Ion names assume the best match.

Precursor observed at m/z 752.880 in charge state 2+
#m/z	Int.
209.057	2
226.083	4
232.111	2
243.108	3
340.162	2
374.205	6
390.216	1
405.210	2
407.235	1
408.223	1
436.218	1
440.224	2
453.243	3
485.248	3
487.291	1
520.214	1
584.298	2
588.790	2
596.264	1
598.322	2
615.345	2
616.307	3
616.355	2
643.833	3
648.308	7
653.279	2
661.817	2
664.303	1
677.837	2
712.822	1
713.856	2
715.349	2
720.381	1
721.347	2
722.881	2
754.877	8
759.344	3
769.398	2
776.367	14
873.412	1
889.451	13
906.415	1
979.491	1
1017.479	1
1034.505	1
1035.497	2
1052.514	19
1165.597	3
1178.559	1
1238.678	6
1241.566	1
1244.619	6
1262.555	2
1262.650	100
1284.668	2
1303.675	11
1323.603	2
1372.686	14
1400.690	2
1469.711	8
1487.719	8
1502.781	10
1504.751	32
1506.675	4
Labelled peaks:
ion	m/z
y10	1262.650
prec	1504.751
y8	1052.514
y6	776.367
y11-H2O	1372.686
y7	889.451
y5	648.308
internal PIY	374.205
b2-NH3	226.083
b5	616.307
b4	453.243
y9	1165.597
y6-NH3	759.344
y4	485.248
b2	243.108
y8-NH3	1035.497
b3	340.162
internal YIQ	405.210
internal PIYIQ	615.345
b4-NH3	436.218
internal PIYI	487.291
y8-H2O	1034.505
Sequence: NQPIYIQYSNHK, 0.99
Elemental formula: C68H101N19O20; Cleavages seen: 7 of 11; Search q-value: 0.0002; Taxon: Mus musculus; Precursor neutral mass: 1503.745 Da; Order not fixed by the main ion series: N1-Q2, S9-K12

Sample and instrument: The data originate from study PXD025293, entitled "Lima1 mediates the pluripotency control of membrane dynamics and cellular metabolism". The sample was obtained from Mus musculus. Recorded for this sample: treatment: proximity-dependent biotinylation of Lima1 interactors; extract: anti-biotin antibody enrichment of biotinylated peptides. Digestion enzyme: trypsin. Analysis was carried out on timsTOF Pro. Peaks come from MaxQuant's processed lists, in which most multiply charged fragments are given as 1+.